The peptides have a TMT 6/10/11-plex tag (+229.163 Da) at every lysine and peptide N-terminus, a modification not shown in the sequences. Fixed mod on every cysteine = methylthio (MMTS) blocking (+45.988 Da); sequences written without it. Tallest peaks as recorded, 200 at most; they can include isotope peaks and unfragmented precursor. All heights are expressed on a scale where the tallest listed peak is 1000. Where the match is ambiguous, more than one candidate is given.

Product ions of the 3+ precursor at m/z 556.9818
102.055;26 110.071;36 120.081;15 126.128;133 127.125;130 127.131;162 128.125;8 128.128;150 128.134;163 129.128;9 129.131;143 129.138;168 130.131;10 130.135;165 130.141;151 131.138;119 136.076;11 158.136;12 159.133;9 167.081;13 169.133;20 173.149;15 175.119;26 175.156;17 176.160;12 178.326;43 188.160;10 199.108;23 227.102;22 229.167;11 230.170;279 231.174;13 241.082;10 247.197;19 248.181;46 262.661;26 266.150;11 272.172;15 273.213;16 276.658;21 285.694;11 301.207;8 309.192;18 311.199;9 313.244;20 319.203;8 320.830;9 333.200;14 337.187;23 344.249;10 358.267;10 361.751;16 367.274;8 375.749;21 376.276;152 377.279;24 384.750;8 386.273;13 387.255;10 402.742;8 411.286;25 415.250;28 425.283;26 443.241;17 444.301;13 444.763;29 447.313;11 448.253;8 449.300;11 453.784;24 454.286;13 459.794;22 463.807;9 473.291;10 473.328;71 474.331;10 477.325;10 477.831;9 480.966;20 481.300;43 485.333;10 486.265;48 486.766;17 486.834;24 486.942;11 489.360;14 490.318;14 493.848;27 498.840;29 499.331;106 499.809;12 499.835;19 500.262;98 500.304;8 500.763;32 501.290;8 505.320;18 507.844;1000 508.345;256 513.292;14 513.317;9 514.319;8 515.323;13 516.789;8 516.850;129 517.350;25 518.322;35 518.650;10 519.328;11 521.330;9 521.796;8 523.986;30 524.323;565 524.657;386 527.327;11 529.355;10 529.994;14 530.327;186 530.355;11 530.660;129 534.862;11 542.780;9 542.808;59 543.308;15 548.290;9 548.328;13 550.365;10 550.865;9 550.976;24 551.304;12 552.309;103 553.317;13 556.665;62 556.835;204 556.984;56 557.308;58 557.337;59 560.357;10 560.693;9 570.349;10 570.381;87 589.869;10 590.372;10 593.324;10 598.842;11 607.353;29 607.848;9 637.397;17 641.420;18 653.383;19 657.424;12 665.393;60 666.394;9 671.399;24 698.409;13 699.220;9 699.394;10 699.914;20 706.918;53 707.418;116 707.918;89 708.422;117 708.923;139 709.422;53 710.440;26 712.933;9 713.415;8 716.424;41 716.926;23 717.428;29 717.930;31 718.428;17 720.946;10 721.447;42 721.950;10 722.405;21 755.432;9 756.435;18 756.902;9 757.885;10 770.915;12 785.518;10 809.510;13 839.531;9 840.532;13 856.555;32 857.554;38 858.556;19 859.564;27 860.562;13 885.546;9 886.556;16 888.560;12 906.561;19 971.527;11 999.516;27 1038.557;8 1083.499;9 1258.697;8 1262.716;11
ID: GQHLPVS[Phospho]APPK (very high, 99%)
Modifications: phosphorylation on S7; Elemental formula: C67[13C]8H124N17[15N]2O21P; Precursor mass error: +4.2 ppm; Bond coverage: 7 of 10; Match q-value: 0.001; Protein match: Titin (Ttn, A2ASS6); Residues: 34498-34508; Organism: Mus musculus
Explained peaks: 376.28 y1; 473.33 y2; 570.38 y3; 285.69 y3^2; 641.42 y4; 415.25 b2; 552.31 b3; 276.66 b3^2; 665.39 b4; 333.20 b4^2; 358.27 y1-18; 710.44 y5-98; 809.51 y6-98; 906.56 y7-98; 453.78 y7-98^2; 501.29 b8-98^2; 387.26 a2; 637.40 a4; 524.32 precursor-98^3; 550.98 precursor-18^3; 266.15 internal APP; 110.07 immonium H; 230.17 cleaved tag; 126.13 reporter ion; 127.13 reporter ion; 127.13 reporter ion; 128.13 reporter ion; 128.13 reporter ion; 128.13 reporter ion; 129.13 reporter ion; 129.13 reporter ion; 129.14 reporter ion; 130.13 reporter ion; 130.14 reporter ion; 130.14 reporter ion; 131.14 reporter ion; 231.17 cleaved tag M+1; 377.28 y1 M+1; 454.29 y7-98^2 M+1; 474.33 y2 M+1; 524.66 precursor-98^3 M+1; 553.32 b3 M+1; 666.39 b4 M+1

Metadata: The sample originates from Mus musculus. Sample details: strain: C57BL/6J; material: quadriceps muscle; extract: TiO2 phosphopeptide enrichment (acetyl-lysine flow-through); sex: male; mixed groups: young, aged, aged + Corylin, pooled reference. Cleavage enzyme: trypsin. The spectra were recorded on Orbitrap Fusion Lumos.